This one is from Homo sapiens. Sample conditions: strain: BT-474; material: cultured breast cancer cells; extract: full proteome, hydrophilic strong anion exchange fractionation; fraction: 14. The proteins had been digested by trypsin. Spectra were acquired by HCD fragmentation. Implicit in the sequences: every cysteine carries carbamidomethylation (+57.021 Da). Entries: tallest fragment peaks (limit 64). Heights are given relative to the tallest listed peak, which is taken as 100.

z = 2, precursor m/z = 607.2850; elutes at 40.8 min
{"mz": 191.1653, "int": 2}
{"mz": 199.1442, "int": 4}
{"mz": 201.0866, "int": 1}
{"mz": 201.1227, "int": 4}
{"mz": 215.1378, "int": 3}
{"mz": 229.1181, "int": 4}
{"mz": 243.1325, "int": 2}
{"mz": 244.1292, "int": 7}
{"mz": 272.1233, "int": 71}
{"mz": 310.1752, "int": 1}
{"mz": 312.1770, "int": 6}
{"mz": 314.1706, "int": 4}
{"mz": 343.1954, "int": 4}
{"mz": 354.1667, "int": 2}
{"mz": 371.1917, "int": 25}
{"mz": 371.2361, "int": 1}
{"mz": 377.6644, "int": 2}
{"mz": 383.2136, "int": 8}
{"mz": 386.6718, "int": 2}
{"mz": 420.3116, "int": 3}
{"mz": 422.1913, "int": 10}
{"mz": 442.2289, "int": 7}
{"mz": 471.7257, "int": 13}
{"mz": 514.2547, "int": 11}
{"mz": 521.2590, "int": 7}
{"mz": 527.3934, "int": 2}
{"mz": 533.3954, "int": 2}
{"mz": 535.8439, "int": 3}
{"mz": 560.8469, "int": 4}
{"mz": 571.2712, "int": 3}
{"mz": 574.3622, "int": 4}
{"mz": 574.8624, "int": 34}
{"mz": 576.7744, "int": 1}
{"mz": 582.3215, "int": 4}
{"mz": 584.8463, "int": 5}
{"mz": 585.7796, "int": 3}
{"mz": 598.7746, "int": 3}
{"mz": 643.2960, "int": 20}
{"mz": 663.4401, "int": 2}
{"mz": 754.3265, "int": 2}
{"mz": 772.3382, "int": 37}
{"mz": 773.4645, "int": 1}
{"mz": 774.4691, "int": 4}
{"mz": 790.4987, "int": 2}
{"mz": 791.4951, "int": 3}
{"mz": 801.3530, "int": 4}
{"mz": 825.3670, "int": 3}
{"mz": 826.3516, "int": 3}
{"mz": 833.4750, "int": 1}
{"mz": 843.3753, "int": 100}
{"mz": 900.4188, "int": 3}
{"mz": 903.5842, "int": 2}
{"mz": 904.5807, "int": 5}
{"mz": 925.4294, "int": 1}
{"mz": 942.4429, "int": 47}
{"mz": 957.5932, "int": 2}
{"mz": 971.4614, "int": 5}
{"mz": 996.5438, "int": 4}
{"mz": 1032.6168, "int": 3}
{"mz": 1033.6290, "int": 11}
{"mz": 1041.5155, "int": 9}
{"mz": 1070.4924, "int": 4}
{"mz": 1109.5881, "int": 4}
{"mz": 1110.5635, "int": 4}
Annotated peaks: 312.1770 is y2 +HR | 383.2136 is y3 +A | 514.2547 is y4 +M | 643.2960 is y5 +E | 772.3382 is y6 +E | 386.6718 is y6++ | 843.3753 is y7 +A | 422.1913 is y7++ | 942.4429 is y8 +V | 471.7257 is y8++ | 1041.5155 is y9 +V | 521.2590 is y9++ | 272.1233 is b2 +[+43.0058]-EV | 371.1917 is b3 +V | 442.2289 is b4 +A | 571.2712 is b5 +E | 754.3265 is y6-H2O | 377.6644 is y6-H2O++ | 825.3670 is y7-H2O | 826.3516 is y7-NH3 | 244.1292 is a2 | 343.1954 is a3 | 598.7746 is prec-NH3++ | 199.1442 is internal VV | 201.0866 is internal AE
Assignment: [+43.0058]-EVVAEEMAHR (confidence 0.99)
Modifications: carbamylation on the N-terminus
Molecular formula: C49H80N16O18S
Theoretical neutral mass: 1212.5557 Da
Mass error: -0.2 ppm
Share of listed intensity explained: 73%
Backbone bonds with an ion: 8 of 9
Protein match: Formin-binding protein 1-like (FNBP1L, Q5T0N5)
Protein positions: 87-96